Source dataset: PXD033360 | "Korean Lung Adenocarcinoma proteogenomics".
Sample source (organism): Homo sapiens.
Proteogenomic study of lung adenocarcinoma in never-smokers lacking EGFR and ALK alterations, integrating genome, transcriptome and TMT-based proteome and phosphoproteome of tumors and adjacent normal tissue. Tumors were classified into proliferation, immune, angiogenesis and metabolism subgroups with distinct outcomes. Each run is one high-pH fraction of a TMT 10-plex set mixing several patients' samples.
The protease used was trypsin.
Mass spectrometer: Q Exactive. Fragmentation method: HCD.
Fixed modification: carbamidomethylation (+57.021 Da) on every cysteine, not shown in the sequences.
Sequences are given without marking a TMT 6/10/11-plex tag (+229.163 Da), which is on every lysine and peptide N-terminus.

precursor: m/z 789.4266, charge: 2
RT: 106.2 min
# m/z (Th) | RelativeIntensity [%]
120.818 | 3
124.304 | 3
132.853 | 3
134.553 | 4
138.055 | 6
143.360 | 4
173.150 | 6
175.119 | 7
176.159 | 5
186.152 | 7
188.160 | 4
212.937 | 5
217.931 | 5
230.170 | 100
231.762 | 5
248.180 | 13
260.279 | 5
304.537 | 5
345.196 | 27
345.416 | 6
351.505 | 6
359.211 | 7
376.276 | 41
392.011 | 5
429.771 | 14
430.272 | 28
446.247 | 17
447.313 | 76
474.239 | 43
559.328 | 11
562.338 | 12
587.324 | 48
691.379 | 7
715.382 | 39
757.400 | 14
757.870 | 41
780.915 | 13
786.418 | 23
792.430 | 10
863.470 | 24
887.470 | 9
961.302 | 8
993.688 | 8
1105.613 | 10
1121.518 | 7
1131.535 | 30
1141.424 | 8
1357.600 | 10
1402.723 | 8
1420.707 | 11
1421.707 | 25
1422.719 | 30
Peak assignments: y1 (376.28), y2 (447.31), y3 (562.34), y4 (691.38), y5 (792.43), y6 (863.47), b1 (345.20), b2 (474.24), b3 (587.32), b4 (715.38), b5 (786.42), b6 (887.47), b8 (1131.54), a2 (446.25), a3 (559.33), prec-NH3++ (780.92), whole tag (230.17)
Sequence: DELQATEDAK - near certain
Mods: only the fixed ones
Chemical formula: C61[13C]8H114N14[15N]2O25
Calculated mass: 1576.8350 Da
Matched intensity: 61%
Backbone bonds with an ion: 9 of 9
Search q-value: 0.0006